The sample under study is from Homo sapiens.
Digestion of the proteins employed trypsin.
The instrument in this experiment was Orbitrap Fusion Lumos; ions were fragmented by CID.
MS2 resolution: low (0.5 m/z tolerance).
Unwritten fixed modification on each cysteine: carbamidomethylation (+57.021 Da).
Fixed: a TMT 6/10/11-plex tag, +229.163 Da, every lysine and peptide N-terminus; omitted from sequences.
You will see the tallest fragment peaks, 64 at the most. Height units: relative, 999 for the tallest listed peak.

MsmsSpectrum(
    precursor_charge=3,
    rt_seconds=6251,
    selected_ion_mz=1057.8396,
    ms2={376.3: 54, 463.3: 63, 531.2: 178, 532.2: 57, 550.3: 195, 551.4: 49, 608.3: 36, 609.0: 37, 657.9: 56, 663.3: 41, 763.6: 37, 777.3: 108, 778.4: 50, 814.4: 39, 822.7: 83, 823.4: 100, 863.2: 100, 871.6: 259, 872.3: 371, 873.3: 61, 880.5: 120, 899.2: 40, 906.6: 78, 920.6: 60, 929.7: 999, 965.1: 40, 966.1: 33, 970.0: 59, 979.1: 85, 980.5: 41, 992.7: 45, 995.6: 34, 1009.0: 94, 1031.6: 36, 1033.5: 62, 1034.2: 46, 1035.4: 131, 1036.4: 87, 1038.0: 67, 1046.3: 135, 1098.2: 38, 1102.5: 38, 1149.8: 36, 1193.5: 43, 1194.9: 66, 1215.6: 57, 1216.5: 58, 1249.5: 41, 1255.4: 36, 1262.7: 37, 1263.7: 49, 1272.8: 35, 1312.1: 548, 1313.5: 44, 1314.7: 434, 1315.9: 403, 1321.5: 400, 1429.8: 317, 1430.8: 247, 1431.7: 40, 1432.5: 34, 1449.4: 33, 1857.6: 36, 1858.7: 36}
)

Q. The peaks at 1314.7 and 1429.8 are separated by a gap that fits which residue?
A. The step is 115.1; aspartate (D) has residue mass 115.0 and matches it.

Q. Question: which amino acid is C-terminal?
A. Lysine, symbol K.

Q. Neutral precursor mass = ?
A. 3170.497 Da, from (m/z − 1.00728) × 3.

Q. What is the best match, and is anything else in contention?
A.
1. STLPPFDDIVDPNDS[+79.9663]DVEENISSK, probability 0.99

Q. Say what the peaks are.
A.
mz,ion
376.3,y_1
463.3,y_2
550.3,y_3
663.3,y_4
777.3,y_5
906.6,y_6
1249.5,y_9
823.4,y_12++
871.6,y_13++
1857.6,y_14
929.7,y_14++
979.1,y_15++
1321.5,y_21++
531.2,b_3
1102.5,b_8
1215.6,b_9
1314.7,b_10
1429.8,b_11
1312.1,b_21++
814.4,y_12-H2O++
880.5,y_14-H3PO4++
1263.7,y_20-H2O++
1262.7,b_21-H3PO4++
863.2,y_13-H2O++ or y_13-NH3++
1035.4,y_7 or y_16++
551.4,y_3 iso1
778.4,y_5 iso1
1430.8,b_11 iso1